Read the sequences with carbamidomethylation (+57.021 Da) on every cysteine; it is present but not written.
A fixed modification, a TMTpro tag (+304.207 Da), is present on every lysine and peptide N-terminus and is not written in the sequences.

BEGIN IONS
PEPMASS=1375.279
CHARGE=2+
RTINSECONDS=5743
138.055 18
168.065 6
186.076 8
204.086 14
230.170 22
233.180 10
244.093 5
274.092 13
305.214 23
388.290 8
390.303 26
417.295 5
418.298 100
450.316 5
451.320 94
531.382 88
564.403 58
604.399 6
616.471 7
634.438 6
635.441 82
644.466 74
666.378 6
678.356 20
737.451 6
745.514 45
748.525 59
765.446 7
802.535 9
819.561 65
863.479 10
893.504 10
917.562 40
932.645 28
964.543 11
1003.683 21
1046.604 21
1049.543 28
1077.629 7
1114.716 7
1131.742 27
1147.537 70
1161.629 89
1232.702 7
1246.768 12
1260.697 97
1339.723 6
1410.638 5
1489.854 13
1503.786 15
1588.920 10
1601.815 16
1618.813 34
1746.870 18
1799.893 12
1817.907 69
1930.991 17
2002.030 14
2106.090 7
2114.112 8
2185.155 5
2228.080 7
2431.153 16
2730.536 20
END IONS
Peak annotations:
ion	m/z
int(DQ)	244.093
cleaved tag	305.214
a1	390.303
b1	418.298
y1	451.320
b2	531.382
y2	564.403
a3	616.471
y3	635.441
b3	644.466
b4	745.514
y4	748.525
b5	802.535
y5	819.561
b6	917.562
y6	932.645
y7	1003.683
b7	1046.604
y8-NH3	1114.716
y8	1131.742
b8	1161.629
a9	1232.702
y9	1246.768
b9	1260.697
y11	1489.854
b11	1503.786
y12	1588.920
b12	1618.813
b13	1746.870
b14-H2O	1799.893
b14	1817.907
b15	1930.991
b16	2002.030
y17	2106.090
Potential peptides:
1. IIITGDEDVDQDQALALAIK (very high, 99%)
Molecular formula: C109[13C]14H207N25[15N]4O40
Share of listed intensity explained: 77%
Species: Rattus norvegicus
Order not fixed by the main ion series: D10-Q11

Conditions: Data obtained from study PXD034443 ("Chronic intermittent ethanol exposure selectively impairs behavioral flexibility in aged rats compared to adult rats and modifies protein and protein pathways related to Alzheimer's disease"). The sample originates from Rattus norvegicus. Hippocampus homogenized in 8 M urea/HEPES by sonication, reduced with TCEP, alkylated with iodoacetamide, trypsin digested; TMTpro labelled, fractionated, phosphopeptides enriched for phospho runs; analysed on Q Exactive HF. Sample details: material: hippocampus; time: young adult (8 weeks old at start); tmt mix: ethanol gavage and water gavage rats; fraction: 24. The protein sample was treated with trypsin for digestion. Data acquired on Q Exactive HF.